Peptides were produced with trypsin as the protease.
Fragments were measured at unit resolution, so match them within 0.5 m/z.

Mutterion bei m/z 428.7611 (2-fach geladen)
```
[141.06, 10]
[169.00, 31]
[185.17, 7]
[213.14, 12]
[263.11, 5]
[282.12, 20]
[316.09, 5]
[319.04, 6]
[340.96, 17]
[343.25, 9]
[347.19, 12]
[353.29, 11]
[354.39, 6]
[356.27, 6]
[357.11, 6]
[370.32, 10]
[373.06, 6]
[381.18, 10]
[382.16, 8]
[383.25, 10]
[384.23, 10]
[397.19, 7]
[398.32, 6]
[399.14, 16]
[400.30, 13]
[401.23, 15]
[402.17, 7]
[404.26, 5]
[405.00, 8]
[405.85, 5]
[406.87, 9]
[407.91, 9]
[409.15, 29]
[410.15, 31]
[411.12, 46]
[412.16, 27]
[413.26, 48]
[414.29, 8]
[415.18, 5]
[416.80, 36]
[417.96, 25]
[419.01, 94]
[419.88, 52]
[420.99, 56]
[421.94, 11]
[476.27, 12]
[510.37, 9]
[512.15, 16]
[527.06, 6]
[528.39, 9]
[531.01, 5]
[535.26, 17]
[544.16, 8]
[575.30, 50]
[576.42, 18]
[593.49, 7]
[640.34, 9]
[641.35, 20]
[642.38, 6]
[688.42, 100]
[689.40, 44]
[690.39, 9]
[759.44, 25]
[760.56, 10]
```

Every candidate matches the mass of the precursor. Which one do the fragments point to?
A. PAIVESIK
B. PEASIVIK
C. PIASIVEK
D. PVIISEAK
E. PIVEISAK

Choice A (PAIVESIK). Match counts for b and y ions: 9 for A, 2 for B, 3 for C, 3 for D and 2 for E.

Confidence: 0.98
Fragment assignments: 688.42: y_6, 575.30: y_5, 689.40: y_6 isotope, 169.00: b_2, 759.44: y_7, 282.12: b_3, 576.42: y_5 isotope, 347.19: y_3, 476.27: y_4, 760.56: y_7 isotope, 141.06: a_2, 381.18: b_4, 510.37: b_5